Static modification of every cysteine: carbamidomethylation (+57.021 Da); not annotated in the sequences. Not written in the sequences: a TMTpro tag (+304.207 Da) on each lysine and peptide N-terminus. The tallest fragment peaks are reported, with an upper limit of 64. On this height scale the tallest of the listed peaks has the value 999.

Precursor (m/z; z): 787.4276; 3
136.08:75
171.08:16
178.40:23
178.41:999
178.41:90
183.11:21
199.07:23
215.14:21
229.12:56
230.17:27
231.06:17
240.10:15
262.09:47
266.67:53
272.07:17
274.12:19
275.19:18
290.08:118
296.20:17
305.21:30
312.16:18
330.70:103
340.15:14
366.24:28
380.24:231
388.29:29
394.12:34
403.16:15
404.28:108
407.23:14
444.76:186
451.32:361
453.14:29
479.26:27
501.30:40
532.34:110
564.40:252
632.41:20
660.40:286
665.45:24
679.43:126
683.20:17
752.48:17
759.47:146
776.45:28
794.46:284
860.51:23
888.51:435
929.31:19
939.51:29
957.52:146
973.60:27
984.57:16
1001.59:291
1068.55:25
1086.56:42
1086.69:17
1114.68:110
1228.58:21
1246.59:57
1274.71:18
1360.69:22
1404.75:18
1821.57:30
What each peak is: y1 +K 451.32 | y2 +L 564.40 | y3 +D 679.43 | y4 +N[+0.9840] 794.46 | y5 +Y 957.52 | y5^2 479.26 | y6 +E 1086.56 | y7 +C 1246.59 | b1 +V 404.28 | b2 +Q 532.34 | b3 +Q 660.40 | b4 +V 759.47 | b5 +E 888.51 | b6 +L 1001.59 | b7 +I 1114.68 | b8 +C 1274.71 | y4-H2O 776.45 | y5-H2O 939.51 | y6-H2O 1068.55 | y7-H2O 1228.58 | b6-NH3 984.57 | a3 632.41 | a5 860.51 | a6 973.60 | a7 1086.69 | internal-VE 229.12 | internal-N[+0.9840]D 231.06 | internal-CE-CO 262.09 | internal-CE-H2O 272.07 | internal-IC 274.12 | internal-CE 290.08 | internal-YN[+0.9840]D 394.12 | internal-ICE 403.16 | internal-CEY 453.14 | imm Y 136.08 | cleaved tag 305.21
Call: VQQVELICEYN[+0.9840]DLK - 99%
Modified residues: deamidation on N11 | Formula: C92[13C]14H172N20[15N]4O33S | Calculated monoisotopic mass: 2359.2590 Da | Precursor mass error: +0.8 ppm | Matched intensity: 62% | Taxon: Homo sapiens | Order not shown by the fragments: none

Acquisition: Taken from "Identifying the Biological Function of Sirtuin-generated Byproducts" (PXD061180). The origin of the sample is Homo sapiens. The sample: strain: HCT116; material: cell lysate; extract: soluble fraction after 48-58 °C heat gradient; multiplexed treatments: water control, O-acetyl-ADP-ribose, ADP-ribose, nicotinamide, NAD, AMP (1 mM each). For digestion, trypsin was used. Recorded with HCD fragmentation (instrument: Orbitrap Fusion Lumos).